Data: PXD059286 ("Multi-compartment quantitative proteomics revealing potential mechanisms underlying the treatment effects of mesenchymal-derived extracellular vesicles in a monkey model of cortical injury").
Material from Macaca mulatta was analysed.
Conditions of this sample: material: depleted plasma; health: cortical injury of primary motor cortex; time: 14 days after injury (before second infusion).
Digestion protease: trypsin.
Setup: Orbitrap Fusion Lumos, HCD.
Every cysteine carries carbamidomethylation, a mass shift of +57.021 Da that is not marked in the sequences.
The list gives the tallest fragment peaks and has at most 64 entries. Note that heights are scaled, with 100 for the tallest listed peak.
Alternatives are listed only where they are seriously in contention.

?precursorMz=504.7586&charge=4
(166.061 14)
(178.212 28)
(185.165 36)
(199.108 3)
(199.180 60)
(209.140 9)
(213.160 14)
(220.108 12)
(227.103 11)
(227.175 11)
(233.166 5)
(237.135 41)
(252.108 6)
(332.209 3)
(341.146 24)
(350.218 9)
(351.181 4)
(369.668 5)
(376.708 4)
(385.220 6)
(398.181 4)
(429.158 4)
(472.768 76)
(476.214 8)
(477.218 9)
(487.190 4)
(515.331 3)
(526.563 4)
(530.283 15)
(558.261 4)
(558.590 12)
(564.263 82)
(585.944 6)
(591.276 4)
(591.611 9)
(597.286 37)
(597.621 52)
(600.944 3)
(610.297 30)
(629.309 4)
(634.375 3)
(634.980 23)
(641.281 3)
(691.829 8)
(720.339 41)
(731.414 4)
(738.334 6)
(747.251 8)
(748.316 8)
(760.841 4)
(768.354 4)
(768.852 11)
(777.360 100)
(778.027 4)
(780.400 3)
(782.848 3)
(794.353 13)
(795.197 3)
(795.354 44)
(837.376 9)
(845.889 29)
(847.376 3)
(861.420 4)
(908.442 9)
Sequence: LIVHNGYCDGRSERNLL, probability 99%
Modifications: only the fixed ones; Backbone bonds with an ion: 10 of 16; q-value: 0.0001
Fragment assignments: int(IV-CO) (185.165); a2 (199.180); int(VH-CO) (209.140); int(IV) (213.160); b2 (227.175); int(VH) (237.135); int(HN) (252.108); int(IVH) (350.218); int(VHN) (351.181); y8²⁺ (472.768); y4 (515.331); y9²⁺ (530.283); y14³⁺ (564.263); y15³⁺ (597.286); y15³⁺+i (597.621); y10²⁺ (610.297); y16³⁺ (634.980); y11²⁺ (691.829); y12²⁺ (720.339); y13-H2O²⁺ (768.354); y13-NH3²⁺ (768.852); y13²⁺ (777.360); b7-NH3 (780.400); y14-NH3²⁺ (837.376); y14²⁺ (845.889)